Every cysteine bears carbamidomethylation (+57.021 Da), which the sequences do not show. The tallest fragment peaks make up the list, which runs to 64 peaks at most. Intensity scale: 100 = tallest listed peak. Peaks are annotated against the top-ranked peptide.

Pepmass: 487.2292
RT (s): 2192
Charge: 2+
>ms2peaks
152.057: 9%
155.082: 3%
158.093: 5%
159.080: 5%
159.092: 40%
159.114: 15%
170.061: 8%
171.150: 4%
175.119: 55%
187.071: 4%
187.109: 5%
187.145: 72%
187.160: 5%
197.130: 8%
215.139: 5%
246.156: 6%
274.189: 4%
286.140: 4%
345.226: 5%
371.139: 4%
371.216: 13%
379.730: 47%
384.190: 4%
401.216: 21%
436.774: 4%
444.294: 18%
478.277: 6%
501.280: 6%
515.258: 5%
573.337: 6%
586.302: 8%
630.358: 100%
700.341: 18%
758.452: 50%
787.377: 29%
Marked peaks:
m/z 175.119: y1
m/z 401.216: y3
m/z 515.258: y4
m/z 586.302: y5
m/z 700.341: y6
m/z 787.377: y7
m/z 158.093: y1-NH3
m/z 384.190: y3-NH3
m/z 371.139: b3-NH3
m/z 159.092: imm. W
Match: WSNANPER
Estimated probability: 0.99
Elemental formula: C41H60N14O14
Mass error: +2.6 ppm
Matched intensity: 31%
Backbone bonds with an ion: 6 of 7
From protein: Uncharacterized protein (SPO3605, Q5LMF8)
Organism: Ruegeria pomeroyi
Neutral mass: 972.444 Da
Order not fixed by the main ion series: P6-E7
Probably co-isolated: TLKGEVVAR (2+), giving b2 215.139, y2 246.156, y3 345.226, y4 444.294, y5 573.337, y6 630.358, y7 758.452

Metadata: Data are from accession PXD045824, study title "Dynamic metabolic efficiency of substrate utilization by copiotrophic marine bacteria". Species in the dataset: Alteromonas macleodii and Ruegeria pomeroyi DSS-3. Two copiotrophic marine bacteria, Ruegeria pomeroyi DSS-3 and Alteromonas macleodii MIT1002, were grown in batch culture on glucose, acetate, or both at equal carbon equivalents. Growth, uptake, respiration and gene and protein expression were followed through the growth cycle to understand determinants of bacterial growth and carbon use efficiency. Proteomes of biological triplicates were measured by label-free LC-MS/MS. Sample conditions: strain: DSS-3; material: cells; medium: acetate. The digest was prepared with trypsin. Spectra were acquired on Orbitrap Fusion.